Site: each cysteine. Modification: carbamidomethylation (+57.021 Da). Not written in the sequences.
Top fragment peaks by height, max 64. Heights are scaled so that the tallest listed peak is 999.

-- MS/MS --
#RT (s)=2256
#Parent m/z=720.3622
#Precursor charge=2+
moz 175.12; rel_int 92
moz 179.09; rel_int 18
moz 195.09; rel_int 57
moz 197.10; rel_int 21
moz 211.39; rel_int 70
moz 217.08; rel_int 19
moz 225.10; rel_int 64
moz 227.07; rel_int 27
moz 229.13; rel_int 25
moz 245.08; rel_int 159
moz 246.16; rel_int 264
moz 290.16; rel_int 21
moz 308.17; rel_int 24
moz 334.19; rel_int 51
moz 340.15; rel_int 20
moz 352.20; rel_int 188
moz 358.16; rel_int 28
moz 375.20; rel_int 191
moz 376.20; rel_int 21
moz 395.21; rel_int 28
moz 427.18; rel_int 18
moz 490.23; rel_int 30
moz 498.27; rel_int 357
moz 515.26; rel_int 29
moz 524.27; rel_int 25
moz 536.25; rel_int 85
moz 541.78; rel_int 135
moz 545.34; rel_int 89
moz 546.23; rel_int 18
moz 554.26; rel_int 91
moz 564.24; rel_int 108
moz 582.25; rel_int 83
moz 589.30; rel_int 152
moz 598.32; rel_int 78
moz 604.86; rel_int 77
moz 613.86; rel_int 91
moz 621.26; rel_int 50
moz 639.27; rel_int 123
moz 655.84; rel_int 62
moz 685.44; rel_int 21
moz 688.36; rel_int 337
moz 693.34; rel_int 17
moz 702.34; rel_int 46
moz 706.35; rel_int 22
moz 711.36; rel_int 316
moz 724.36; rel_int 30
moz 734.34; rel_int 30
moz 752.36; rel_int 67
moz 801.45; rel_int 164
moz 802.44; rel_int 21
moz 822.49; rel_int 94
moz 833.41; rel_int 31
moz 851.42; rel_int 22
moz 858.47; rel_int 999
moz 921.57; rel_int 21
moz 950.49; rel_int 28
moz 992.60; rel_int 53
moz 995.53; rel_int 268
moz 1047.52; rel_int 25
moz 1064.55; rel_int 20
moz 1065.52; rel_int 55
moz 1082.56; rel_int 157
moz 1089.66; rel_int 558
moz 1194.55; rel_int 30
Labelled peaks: [(858.47, "y8"), (498.27, "y9^2+"), (688.36, "y6"), (711.36, "p-H2O^2+"), (995.53, "y9"), (246.16, "y2"), (375.20, "y3"), (801.45, "y7"), (245.08, "b2"), (1082.56, "y10"), (589.30, "y5"), (541.78, "y10^2+"), (639.27, "b6"), (564.24, "b5-H2O"), (175.12, "y1"), (554.26, "a5"), (582.25, "b5"), (598.32, "y11^2+"), (752.36, "b7"), (225.10, "internal-SH"), (655.84, "y12^2+"), (195.09, "internal-HG"), (1065.52, "b10"), (621.26, "b6-H2O"), (833.41, "b8-H2O"), (724.36, "a7"), (490.23, "y4"), (734.34, "b7-H2O"), (1194.55, "b11"), (395.21, "internal-LSHG"), (358.16, "b3"), (950.49, "b9"), (227.07, "b2-H2O"), (229.13, "y2-NH3"), (524.27, "b10-H2O^2+"), (1047.52, "b10-H2O"), (308.17, "internal-HGI"), (851.42, "b8"), (197.10, "internal-SH-CO"), (340.15, "b3-H2O"), (1064.55, "y10-H2O"), (217.08, "a2"), (427.18, "b4-H2O")]
Ranked matches:
#1 EDLSHGIVVDEAR, probability 99%
PTMs: none | Elemental formula: C60H98N18O23 | Monoisotopic mass: 1438.7052 Da | Mass error: +3.2 ppm | Intensity explained: 75% | From protein: Phosphate-specific transport system accessory protein PhoU (phoU, Q57AC1) | Location: 226-238 | Organism: Brucella abortus | Neutral mass: 1438.710 Da
Another precursor seems to contribute: TLHPAVHGGLLAVR, 2+, precursor 720.93. Ions: b3 352.20, y7 685.44, y8 822.49, y9 921.57, y10 992.60, y11 1089.66

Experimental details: Sample organism: Brucella abortus. Sample details: strain: 104-M; material: cells. Enzyme used for proteolysis: trypsin. Recorded on Q Exactive.